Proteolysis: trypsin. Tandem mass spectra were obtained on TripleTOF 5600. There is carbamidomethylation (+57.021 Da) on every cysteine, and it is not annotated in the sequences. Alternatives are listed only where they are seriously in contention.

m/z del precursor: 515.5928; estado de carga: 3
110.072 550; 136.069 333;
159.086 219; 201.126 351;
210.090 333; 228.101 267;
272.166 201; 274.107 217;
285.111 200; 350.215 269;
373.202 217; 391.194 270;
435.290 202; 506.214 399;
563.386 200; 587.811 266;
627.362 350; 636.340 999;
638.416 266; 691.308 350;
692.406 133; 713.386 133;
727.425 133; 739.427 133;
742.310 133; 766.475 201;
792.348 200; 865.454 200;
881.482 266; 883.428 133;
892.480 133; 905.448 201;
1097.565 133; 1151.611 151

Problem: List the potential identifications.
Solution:
#1 DGTPIRLTGQDSER | very strong

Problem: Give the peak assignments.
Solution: b3 (274.107); y3 (391.194); y4 (506.214); y10 2+ (587.811); y11 2+ (636.340); y6 (691.308); y7 (792.348); y8 (905.448)

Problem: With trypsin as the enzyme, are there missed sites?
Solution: The peptide has 1, after R6.

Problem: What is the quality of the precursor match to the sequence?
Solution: Taking 515.5936 as the calculated m/z, the error equals -1.6 ppm.

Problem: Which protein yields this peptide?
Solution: 2-oxoglutarate dehydrogenase E1 component (odhA, P23129), residues 611 to 624.